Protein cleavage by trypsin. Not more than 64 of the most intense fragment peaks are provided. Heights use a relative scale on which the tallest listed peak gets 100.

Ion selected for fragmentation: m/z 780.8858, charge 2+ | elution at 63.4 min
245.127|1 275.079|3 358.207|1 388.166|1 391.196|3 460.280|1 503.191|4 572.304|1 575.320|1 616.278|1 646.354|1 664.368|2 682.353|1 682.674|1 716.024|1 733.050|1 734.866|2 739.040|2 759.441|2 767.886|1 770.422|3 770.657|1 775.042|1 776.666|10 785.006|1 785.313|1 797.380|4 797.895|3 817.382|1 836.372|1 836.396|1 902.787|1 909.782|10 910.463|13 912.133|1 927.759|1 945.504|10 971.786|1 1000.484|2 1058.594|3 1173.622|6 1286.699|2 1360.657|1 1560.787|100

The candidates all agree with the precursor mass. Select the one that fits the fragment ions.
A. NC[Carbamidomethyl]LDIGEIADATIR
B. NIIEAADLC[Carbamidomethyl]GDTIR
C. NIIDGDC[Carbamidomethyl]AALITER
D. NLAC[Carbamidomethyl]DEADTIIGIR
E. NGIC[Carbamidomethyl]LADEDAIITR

A, NC[Carbamidomethyl]LDIGEIADATIR.

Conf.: 99%
Peak assignments: 275.079: b2 | 388.166: b3 | 460.280: y4 | 503.191: b4 | 575.320: y5 | 616.278: b5 | 646.354: y6 | 759.441: y7 | 785.313: b7-NH3 | 945.504: y9 | 1058.594: y10 | 1173.622: y11 | 1286.699: y12